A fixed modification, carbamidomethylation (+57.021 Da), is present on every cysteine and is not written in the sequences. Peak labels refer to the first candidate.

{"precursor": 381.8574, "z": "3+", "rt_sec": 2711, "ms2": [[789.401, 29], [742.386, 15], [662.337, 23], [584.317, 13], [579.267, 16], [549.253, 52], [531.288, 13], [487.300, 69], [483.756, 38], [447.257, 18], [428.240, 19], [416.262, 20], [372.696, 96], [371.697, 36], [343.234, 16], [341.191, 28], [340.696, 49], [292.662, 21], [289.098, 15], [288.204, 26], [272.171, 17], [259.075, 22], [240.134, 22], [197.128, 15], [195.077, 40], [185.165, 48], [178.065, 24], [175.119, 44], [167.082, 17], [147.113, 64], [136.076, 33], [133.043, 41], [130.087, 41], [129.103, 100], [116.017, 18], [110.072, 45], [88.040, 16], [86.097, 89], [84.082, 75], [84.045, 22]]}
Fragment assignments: 84.045 (Q-NH3 immonium), 84.082 (K-NH3 immonium), 86.097 (L/I immonium), 110.072 (H immonium), 129.103 (y1-H2O+), 130.087 (y1-NH3+), 133.043 (a1+), 147.113 (y1+), 289.098 (b2+), 292.662 (y5++), 371.697 (y7++), 428.240 (y8++), 447.257 (y4+), 483.756 (y9-NH3++), 584.317 (y5+), 742.386 (y7+)
Peptide: CQISAHSNVK
Reliability: 99%
Other possibilities: nothing close
Chemical formula: C46H78N16O16S
Monoisotopic mass: 1142.5502 Da
Precursor mass error: +0.1 ppm
Explained intensity: 46%
Bond coverage: 5 of 9
Protein: Translation initiation factor eIF2B subunit gamma (GCD1, P09032)
Position in protein: 438-447
Taxon: Saccharomyces cerevisiae
Neutral mass: 1142.550 Da
Stretches of unproven order: C1-Q2, S4-A5, S7-V9

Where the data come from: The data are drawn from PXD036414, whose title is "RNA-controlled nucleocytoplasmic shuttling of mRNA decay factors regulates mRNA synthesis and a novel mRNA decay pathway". The sample was obtained from Saccharomyces cerevisiae. Conditions of this sample: treatment: anti-FLAG pull-down (bait Xrn1-FLAG); extract: SDS-PAGE in-gel tryptic digest. The peptides result from digestion with trypsin. MS instrument: Q Exactive | fragmentation: HCD.